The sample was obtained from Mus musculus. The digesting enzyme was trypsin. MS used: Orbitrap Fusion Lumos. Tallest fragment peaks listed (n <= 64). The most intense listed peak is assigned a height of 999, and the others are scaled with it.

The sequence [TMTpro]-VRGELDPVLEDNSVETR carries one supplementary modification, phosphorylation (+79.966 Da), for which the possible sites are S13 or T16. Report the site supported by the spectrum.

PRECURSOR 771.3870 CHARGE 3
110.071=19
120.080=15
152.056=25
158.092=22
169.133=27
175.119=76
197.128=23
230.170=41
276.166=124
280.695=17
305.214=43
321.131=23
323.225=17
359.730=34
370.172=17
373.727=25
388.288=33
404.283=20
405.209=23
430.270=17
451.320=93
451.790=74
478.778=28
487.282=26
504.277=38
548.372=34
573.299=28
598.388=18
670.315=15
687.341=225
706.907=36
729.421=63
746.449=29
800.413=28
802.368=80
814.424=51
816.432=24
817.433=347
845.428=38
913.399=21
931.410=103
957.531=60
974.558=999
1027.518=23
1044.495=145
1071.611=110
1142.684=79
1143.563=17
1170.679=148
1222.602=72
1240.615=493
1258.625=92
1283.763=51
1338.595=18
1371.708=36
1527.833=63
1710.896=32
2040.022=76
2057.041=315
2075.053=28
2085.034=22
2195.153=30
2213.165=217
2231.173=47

There is a fit between y2 at 276.166, y3 at 405.209 and y4 at 504.277 and S13, and none between y2 at 276.166, y3 at 405.209 and y4 at 504.277 and T16. The modification is assigned to S13: [TMTpro]-VRGELDPVLEDNS[Phospho]VETR.

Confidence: 99%
Ions assigned: 974.558 = b6; 1240.615 = y11-H3PO4; 687.341 = y6-H3PO4; 1170.679 = b8; 1044.495 = y9-H3PO4; 276.166 = y2; 1071.611 = b7; 931.410 = y8-H3PO4; 802.368 = y7-H3PO4; 1142.684 = a8; 175.119 = y1; 729.421 = b4-NH3; 1527.833 = b11; 957.531 = b6-NH3; 1283.763 = b9; 305.214 = tag ion; 504.277 = y4; 706.907 = b10++; 1710.896 = b13-H3PO4; 746.449 = b4; 573.299 = y5-H3PO4; 478.778 = b6-H2O++; 169.133 = int(PV-CO); 373.727 = b4++; 405.209 = y3; 197.128 = int(PV); 158.092 = y1-NH3; 404.283 = b1; 1338.595 = y11; 280.695 = b2++; 430.270 = b5++; 1143.563 = y10-H3PO4